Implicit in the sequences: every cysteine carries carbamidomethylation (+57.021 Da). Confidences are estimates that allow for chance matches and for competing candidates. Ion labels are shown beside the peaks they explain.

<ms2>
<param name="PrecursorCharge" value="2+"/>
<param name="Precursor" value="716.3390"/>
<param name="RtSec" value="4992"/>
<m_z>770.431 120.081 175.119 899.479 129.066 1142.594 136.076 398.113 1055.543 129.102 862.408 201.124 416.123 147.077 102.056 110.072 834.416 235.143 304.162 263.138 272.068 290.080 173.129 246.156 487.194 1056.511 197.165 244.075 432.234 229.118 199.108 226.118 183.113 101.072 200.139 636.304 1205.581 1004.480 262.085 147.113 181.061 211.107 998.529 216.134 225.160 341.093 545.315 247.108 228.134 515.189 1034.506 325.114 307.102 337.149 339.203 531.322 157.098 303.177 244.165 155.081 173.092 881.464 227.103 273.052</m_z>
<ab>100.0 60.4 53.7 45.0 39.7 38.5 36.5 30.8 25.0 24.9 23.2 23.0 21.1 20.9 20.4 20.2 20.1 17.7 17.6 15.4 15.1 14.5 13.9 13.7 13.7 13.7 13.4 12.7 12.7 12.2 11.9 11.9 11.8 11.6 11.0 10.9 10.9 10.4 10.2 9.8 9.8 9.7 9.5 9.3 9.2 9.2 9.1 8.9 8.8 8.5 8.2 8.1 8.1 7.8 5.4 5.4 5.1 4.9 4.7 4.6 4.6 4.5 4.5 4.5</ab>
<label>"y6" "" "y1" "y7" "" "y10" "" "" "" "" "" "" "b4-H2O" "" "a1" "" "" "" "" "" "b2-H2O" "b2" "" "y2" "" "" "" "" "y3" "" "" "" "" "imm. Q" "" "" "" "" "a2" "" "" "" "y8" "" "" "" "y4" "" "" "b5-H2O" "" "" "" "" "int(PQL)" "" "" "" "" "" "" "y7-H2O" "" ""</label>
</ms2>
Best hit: ECSGVEPQLWAR
Match probability: 99%
Molecular formula: C61H94N18O20S; Calculated mass: 1430.6612 Da; Bonds covered: 8 of 11; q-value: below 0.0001; Residues whose order the peaks leave open: E1-C2, S3-G4, P7-Q8

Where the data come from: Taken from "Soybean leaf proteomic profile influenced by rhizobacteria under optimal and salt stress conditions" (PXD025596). The sample was taken from Glycine max. Conditions of this sample: material: leaf; setting: growth chamber, vermiculite; time: 28 days after planting. Protease used: trypsin. The experiment used Q Exactive HF as its mass spectrometer.